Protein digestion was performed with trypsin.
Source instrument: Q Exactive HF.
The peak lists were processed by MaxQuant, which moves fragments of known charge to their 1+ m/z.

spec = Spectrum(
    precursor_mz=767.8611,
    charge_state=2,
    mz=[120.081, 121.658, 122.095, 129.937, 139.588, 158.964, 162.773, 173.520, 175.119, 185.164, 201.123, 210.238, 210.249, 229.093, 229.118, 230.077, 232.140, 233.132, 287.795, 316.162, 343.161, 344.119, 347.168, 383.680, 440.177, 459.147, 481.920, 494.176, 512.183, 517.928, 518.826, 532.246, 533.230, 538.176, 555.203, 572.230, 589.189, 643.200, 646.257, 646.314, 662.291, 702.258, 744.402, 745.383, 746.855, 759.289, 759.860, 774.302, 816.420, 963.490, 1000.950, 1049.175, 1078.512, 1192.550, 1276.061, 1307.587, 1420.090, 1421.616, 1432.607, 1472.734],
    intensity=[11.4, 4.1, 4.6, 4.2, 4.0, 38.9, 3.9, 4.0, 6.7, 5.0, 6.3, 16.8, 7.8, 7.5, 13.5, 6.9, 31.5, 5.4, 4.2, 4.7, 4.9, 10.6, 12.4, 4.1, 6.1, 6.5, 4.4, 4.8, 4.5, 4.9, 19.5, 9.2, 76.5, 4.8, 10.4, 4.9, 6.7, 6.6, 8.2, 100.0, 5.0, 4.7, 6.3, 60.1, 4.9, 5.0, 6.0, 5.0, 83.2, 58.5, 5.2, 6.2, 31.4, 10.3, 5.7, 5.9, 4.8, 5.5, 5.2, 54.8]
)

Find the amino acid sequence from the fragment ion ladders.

Precursor m/z = 767.8611, charge = 2+, neutral mass = 1533.708 Da.

Series: y; read from: C-terminus; start: water plus a proton (19.018):
y1 175.119: +156.101 = R
y2 232.140: +57.021 = G
y3 347.168: +115.028 = possibly D
y 533.230: +186.062 = a gap that could be W, or A + D, or E + G
y 646.314: +113.084 = L/I
y 745.383: +99.069 = V
y 816.420: +71.037 = A
y 963.490: +147.070 = F
y 1078.512: +115.022 = D
y 1192.550: +114.038 = N
y 1421.616: +229.066 = a gap that could be D + N
From the final y ion to the whole peptide (MH+): 113.10 = L/I

Here is the b series, read from the N-terminus and starting from a proton (1.007):
b2 229.118: +228.111 = a gap that could be D + L/I, or E + V, or M + P
b3 343.161: +114.043 = N
b5 572.230: +229.069 = a gap that could be D + N

Joining the ladders at b 229.118 and y 1421.616: 115.01 = D

From these steps alone: LDNNDFAVL[gap 186.062][gap 115.028]GR. Read L as L or I.

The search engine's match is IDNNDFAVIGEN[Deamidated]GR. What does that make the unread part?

GE weighs 186.064, for the gap of 186.062.
N[Deamidated] weighs 115.027, for the gap of 115.028.
Whole peptide: calculated 1533.706 Da, measured 1533.708.

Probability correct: 99%
Fragment ions:
120.081: imm(F)
175.119: y1
201.123: a2
229.093: internal NN
229.118: b2
230.077: internal DN
232.140: y2
343.161: b3
344.119: internal DNN
347.168: y3
440.177: b4-NH3
459.147: internal DNND
533.230: y5
555.203: b5-NH3
572.230: b5
646.314: y6
745.383: y7
816.420: y8
963.490: y9
1078.512: y10
1192.550: y11
1421.616: y13